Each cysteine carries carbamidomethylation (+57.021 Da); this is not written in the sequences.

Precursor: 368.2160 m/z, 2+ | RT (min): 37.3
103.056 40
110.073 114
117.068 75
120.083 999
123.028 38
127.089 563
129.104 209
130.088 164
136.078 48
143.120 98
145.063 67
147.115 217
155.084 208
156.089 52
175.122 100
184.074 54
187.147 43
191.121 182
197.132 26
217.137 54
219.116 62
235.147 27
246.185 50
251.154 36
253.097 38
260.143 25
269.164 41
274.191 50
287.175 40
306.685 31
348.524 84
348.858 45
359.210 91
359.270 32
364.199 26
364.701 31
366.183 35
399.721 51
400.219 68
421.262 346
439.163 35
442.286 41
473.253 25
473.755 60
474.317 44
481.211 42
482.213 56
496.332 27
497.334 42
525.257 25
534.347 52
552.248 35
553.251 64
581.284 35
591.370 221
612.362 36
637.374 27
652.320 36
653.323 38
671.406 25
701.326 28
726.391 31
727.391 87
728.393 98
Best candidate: GSGIFVR
Confidence in the match: high
Not ruled out: none
PTMs: none; Elemental formula: C33H54N10O9; Calculated mass: 734.4075 Da; Error: +13.5 ppm; Share of listed intensity explained: 36%; Cleavages seen: 5 of 6; Source protein: GntR family transcriptional regulator (yydK, A0A1D2KKU4); Location: 61-67; Species: Brochothrix thermosphacta
Peak annotations:
120.083: immonium F
421.262: y3
591.370: y5
175.122: y1
359.210: parent-H2O^2+
117.068: a2
145.063: b2
184.074: b3-H2O
534.347: y4
274.191: y2

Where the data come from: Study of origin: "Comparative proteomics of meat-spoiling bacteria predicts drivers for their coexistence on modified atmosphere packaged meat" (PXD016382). Sample details: material: bacterial cells; medium: meat simulation medium; time: exponential growth phase. The digest was prepared with trypsin. Tandem mass spectra were obtained on Q Exactive HF-X by means of HCD fragmentation.